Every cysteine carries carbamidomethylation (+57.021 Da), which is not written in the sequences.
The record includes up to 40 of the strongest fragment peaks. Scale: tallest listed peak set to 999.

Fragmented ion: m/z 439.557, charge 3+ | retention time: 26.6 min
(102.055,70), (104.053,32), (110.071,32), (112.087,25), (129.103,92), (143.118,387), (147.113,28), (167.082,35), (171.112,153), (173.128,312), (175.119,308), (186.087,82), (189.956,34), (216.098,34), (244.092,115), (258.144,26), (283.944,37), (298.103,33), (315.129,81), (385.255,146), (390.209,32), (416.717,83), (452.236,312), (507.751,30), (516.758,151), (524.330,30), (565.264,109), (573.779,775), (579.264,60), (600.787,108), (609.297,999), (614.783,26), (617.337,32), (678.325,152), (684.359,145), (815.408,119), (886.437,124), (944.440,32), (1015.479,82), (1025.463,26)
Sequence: VANEAMCRPIR
Conf.: 0.99
Elemental formula: C53H93N19O16S2
Calculated mass: 1315.6489 Da
Backbone bonds with an ion: 7 of 10
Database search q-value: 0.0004
From protein: 5-oxoprolinase (OPLAH, O14841)
Residues: 460-470
Neutral mass: 1315.649 Da
Matched peaks: 175.12 y1, 385.26 y3, 416.72 y6^2+, 452.24 y7^2+, 516.76 y8^2+, 573.78 y9^2+, 609.30 y10^2+, 171.11 b2, 524.33 y4-NH3, 684.36 y5-NH3, 815.41 y6-NH3, 886.44 y7-NH3, 1015.48 y8-NH3, 507.75 y8-H2O^2+, 565.26 y9-NH3^2+, 600.79 y10-NH3^2+, 143.12 a2, 186.09 internal-AN, 216.10 internal-NE-CO, 244.09 internal-NE, 315.13 internal-ANE, 102.06 imm E, 104.05 imm M, 112.09 imm R-NH3

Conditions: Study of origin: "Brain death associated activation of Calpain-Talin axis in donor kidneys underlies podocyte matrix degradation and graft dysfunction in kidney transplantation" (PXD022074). Taxon: Homo sapiens. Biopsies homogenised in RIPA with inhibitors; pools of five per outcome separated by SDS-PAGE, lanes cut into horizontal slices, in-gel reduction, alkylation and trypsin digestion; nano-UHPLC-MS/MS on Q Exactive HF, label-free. Recorded for this sample: run type: fraction series; material: kidney cortex biopsy, pooled; fraction: gel slice 06. Digestion: trypsin. Spectrometer: Q Exactive HF.